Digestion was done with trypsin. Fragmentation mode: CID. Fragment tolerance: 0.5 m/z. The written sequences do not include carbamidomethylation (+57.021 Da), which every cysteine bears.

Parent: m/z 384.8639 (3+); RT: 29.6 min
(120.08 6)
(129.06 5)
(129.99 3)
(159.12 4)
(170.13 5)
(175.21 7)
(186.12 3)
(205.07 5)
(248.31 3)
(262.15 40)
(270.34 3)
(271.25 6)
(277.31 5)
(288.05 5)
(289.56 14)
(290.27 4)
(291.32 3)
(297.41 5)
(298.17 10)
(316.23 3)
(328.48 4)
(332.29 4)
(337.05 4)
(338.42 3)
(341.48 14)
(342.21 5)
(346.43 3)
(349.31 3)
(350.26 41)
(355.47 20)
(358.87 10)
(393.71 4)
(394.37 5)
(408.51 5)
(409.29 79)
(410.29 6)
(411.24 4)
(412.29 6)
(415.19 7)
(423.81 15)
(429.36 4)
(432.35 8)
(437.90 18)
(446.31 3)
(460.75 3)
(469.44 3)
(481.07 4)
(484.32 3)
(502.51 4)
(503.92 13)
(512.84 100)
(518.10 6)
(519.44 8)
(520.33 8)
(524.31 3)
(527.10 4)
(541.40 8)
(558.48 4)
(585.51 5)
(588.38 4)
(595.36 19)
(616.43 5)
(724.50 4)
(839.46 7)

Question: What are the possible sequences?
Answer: KGKDEWFSR
How sure: 99%
Competing matches: -

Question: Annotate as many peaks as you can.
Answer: 120.08 = immonium F; 159.12 = immonium W; 175.21 = y1; 186.12 = b2; 262.15 = y2; 298.17 = y4^2 or b7^3; 409.29 = y3; 410.29 = y3 isotope; 429.36 = b4; 446.31 = b7^2; 484.32 = y7^2; 503.92 = y8-18^2; 512.84 = y8^2; 558.48 = b5; 595.36 = y4; 724.50 = y5; 839.46 = y6

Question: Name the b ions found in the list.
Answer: b2, b4, b5 and b7.

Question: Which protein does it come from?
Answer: Catenin delta-1 (Ctnnd1, P30999, Mus musculus), residues 623 to 631 (other genes whose proteins hold it: 2).

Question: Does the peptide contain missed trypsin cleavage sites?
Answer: 2: after K1 and K3.